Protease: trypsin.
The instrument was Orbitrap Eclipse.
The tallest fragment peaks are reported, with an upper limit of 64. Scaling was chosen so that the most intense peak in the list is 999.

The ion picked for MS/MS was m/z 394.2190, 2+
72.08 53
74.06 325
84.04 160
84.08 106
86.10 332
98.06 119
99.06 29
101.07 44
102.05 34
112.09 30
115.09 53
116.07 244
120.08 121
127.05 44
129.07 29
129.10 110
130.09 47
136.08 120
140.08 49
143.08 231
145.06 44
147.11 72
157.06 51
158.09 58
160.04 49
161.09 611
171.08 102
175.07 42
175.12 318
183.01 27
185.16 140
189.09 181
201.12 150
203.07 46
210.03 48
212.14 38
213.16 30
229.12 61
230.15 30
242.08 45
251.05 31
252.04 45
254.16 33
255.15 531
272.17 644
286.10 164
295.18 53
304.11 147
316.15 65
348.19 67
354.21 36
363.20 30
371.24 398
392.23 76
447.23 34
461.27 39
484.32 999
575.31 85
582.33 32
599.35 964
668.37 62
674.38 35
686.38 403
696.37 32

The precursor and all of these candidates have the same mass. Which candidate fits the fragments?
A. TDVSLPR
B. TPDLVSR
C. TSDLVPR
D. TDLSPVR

TSDLVPR, choice C. The number of matched b and y ions is 4 for A, 2 for B, 8 for C and 3 for D.

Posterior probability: 99%
Assignments: 72.08 -> imm(V), 74.06 -> a1, 86.10 -> imm(L/I), 112.09 -> imm(R-NH3), 158.09 -> y1-NH3, 161.09 -> a2, 171.08 -> b2-H2O, 175.07 -> SD-CO internal, 175.12 -> y1, 185.16 -> LV-CO internal, 189.09 -> b2, 201.12 -> DL-CO internal, 203.07 -> SD internal, 213.16 -> LV internal, 229.12 -> DL internal, 254.16 -> y2-H2O, 255.15 -> y2-NH3, 272.17 -> y2, 286.10 -> b3-H2O, 304.11 -> b3, 316.15 -> SDL internal, 354.21 -> y3-NH3, 371.24 -> y3, 484.32 -> y4, 582.33 -> y5-NH3, 599.35 -> y5, 668.37 -> y6-H2O, 686.38 -> y6